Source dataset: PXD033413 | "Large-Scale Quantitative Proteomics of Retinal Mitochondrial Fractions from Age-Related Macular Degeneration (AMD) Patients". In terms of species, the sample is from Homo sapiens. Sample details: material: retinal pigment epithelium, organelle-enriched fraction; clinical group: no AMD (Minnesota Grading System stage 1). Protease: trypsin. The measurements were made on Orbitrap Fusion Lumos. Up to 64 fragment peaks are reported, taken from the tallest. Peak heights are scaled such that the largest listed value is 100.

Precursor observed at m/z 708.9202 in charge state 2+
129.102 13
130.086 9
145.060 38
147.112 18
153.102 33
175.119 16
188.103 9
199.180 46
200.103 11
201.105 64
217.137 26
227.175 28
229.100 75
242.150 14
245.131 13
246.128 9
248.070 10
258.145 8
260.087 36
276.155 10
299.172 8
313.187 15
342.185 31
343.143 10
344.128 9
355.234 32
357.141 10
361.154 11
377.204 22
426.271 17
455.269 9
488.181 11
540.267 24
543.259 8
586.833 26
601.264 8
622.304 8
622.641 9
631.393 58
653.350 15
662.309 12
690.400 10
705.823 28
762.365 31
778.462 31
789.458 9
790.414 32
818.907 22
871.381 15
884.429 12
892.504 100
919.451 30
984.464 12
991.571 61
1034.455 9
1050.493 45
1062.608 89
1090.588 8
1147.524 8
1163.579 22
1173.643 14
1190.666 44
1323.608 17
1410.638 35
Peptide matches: {"ILQAVNFPFLVR": "99%"}
Modifications: none
Calculated mass: 1415.8289 Da
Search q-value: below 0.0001
Protein: cAMP-dependent protein kinase catalytic subunit beta (PRKACB, P22694)
Organism: Homo sapiens
Measured neutral mass: 1415.826 Da
Explained peaks:
175.119: y1
199.180: a2
227.175: b2
299.172: QAV internal
313.187: LQA internal
355.234: b3
426.271: b4
631.393: y5
778.462: y6
892.504: y7
991.571: y8
1062.608: y9
1173.643: y10-NH3
1190.666: y10
Probably co-isolated: SGDPMILSC[Carbamidomethyl]LMEHLYTEK (3+), giving b2 145.060, y1 147.112, b3 260.087, y2 276.155, b4 357.141, y3 377.204, b5 488.181, y4 540.267, b6 601.264, y5 653.350, y6 790.414, y7 919.451, y8 1050.493, y9 1163.579, y10 1323.608, y11 1410.638